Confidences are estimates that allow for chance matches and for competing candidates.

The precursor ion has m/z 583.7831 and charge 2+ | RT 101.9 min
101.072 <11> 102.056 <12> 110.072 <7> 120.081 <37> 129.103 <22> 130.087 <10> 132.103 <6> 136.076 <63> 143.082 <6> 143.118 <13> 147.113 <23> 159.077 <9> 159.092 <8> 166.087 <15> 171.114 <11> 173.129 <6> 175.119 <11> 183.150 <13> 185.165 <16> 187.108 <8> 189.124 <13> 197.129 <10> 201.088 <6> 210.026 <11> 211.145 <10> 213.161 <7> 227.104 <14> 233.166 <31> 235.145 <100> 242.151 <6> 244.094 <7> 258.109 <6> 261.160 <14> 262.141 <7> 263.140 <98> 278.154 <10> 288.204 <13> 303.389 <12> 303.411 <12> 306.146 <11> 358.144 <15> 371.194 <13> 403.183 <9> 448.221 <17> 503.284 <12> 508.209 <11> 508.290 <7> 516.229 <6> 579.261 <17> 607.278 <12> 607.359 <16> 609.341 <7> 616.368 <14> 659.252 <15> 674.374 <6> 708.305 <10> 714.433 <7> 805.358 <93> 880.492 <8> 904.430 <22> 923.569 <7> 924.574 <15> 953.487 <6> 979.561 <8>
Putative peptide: VYVPEMWDK, 99%
Chemical formula: C55H79N11O15S | Theoretical neutral mass: 1165.5478 Da | Error: +3.3 ppm | Backbone bonds with an ion: 7 of 8 | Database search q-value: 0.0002 | Protein: Large ribosomal subunit protein uL1m (mRpL1, Q9VHT5) | Residues: 320-328 | Neutral mass: 1165.552 Da | Cleavage: one end was not made by the enzyme | Stretches of unproven order: V1-Y2
Explained peaks: 147.113 [y1], 262.141 [y2], 448.221 [y3], 579.261 [y4], 708.305 [y5], 805.358 [y6], 403.183 [y6^2], 904.430 [y7], 263.140 [b2], 129.103 [y1-H2O], 130.087 [y1-NH3], 235.145 [a2], 197.129 [internal VP], 227.104 [internal PE], 358.144 [internal PEM], 659.252 [internal PEMWD], 102.056 [immonium E], 136.076 [immonium Y], 159.092 [immonium W]

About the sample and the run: Sample: Drosophila melanogaster. The enzyme used for digestion was trypsin. Fragmented by HCD.